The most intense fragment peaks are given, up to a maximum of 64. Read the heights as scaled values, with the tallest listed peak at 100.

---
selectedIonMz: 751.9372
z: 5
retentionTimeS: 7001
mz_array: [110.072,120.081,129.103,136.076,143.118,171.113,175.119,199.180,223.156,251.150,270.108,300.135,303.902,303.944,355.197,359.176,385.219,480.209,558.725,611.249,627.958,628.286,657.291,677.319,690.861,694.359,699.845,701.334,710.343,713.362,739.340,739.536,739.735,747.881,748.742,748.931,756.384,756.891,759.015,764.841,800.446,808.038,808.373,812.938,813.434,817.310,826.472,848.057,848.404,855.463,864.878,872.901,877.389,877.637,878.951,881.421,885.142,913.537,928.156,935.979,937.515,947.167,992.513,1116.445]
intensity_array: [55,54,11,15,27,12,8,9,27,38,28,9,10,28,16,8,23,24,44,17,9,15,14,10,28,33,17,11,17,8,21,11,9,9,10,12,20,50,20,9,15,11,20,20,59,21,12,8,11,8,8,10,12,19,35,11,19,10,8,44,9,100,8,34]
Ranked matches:
- HLYTADMFTHGIQSAAHFVM[Oxidation]FFAPW[Oxidation]C[Carbamidomethyl]GHC[Carbamidomethyl]QR (low, 45%)
- HLYTADM[Oxidation]FTHGIQSAAHFVM[Oxidation]FFAPWC[Carbamidomethyl]GHC[Carbamidomethyl]QR (very low, 25%)
- HLYTADM[Oxidation]FTHGIQSAAHFVMFFAPW[Oxidation]C[Carbamidomethyl]GHC[Carbamidomethyl]QR (very low, 15%)
- HLYTADMFTHGIQSAAHFVM[Oxidation]FFAP[Oxidation]WC[Carbamidomethyl]GHC[Carbamidomethyl]QR (very low, 5%)
- anything else (very low, 10%)
Too few site-determining ions to place the modification firmly.
Measured neutral mass: 3754.650 Da
Fragment annotation under the best match:
110.07 Imm-H
120.08 Imm-F
136.08 Imm-Y
175.12 y1
223.16 a2
251.15 b2
558.73 y8^2
627.96 b17^3
628.29 b17^3 iso1
657.29 y5
701.33 b6
759.02 b20^3
808.04 b21^3
808.37 b21^3 iso1
817.31 y6
872.90 b16^2
1116.45 y8

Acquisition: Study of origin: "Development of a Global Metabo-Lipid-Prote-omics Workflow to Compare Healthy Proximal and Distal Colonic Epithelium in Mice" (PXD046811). Biological source: Mus musculus. Conditions of this sample: genotype: wild type; health: healthy. For digestion, trypsin was used. The measurements used Q Exactive HF-X as the mass spectrometer and HCD for fragmentation.